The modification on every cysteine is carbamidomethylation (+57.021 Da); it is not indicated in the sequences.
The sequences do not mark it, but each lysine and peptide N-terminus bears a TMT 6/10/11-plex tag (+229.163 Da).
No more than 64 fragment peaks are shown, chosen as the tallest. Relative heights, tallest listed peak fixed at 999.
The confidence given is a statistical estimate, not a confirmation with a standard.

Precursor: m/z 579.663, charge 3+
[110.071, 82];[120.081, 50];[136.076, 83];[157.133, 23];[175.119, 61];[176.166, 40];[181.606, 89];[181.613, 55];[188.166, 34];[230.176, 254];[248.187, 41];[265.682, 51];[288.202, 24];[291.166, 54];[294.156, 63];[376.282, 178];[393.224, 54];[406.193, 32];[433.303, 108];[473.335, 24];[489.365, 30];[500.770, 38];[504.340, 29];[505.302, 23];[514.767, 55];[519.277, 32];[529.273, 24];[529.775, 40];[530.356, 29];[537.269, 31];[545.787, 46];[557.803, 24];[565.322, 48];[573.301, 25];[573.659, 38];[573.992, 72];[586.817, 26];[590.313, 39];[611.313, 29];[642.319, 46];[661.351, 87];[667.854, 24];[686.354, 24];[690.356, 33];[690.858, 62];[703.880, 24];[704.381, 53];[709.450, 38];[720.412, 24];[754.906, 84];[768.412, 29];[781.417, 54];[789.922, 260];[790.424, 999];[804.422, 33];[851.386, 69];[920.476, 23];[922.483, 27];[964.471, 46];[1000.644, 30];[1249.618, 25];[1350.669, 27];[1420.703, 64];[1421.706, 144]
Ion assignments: none
Sequence: unknown
Precursor neutral mass: 1735.967 Da

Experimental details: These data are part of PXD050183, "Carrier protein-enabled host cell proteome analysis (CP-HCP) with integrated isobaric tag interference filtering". In terms of species, the sample is from Escherichia coli. Sample details: strain: DH5-alpha; material: cell lysate digest; medium: LB broth. Proteins were cut into peptides with trypsin. Instrument: Orbitrap Fusion; fragmentation: HCD.